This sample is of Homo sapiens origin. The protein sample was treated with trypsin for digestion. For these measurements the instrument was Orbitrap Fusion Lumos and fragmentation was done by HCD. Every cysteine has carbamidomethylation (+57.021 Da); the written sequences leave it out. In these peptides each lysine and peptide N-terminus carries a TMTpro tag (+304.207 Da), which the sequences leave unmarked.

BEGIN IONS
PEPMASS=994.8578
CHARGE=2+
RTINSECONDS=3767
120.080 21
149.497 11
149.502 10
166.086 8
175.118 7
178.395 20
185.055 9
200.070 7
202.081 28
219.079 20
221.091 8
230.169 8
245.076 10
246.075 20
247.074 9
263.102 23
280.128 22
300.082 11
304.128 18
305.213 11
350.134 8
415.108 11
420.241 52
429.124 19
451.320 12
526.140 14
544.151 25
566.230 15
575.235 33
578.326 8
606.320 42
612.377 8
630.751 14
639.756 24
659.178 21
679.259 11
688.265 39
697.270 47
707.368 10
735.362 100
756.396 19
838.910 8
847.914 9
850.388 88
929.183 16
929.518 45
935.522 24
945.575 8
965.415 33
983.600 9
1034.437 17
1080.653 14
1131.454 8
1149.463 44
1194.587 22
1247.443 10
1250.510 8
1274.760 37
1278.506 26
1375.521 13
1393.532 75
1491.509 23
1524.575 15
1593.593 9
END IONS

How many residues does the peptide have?
A total of 13 residues.

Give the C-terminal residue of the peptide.
Phenylalanine, F.

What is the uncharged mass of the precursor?
1987.701 Da; that is (m/z − 1.00728) times 2.

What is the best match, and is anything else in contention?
{"DWEDDS[Phospho]DEDMSNF": "99%"}

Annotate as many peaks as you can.
166.086: y1
280.128: y2
420.241: b1
606.320: b2
735.362: b3
850.388: b4
965.415: b5
1247.443: b7
1491.509: b9
263.102: y2-NH3
350.134: y3-NH3
1034.437: b6-H3PO4
1149.463: b7-H3PO4
1278.506: b8-H3PO4
1393.532: b9-H3PO4
1524.575: b10-H3PO4
578.326: a2
707.368: a3
202.081: internal SN
219.079: internal MS
245.076: internal ED
247.074: internal DM
120.080: Imm-F
305.213: cleaved tag

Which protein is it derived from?
Prostaglandin E synthase 3 (PTGES3, Q15185), residues 108 to 120.

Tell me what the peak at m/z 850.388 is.
That's b4 at m/z 850.388, in other words the first 4 residues (DWED), charge 1+.

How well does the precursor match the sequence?
m/z (calc) = 994.8568; error = +1.0 ppm.

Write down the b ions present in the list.
b1, b2, b3, b4, b5, b7 and b9.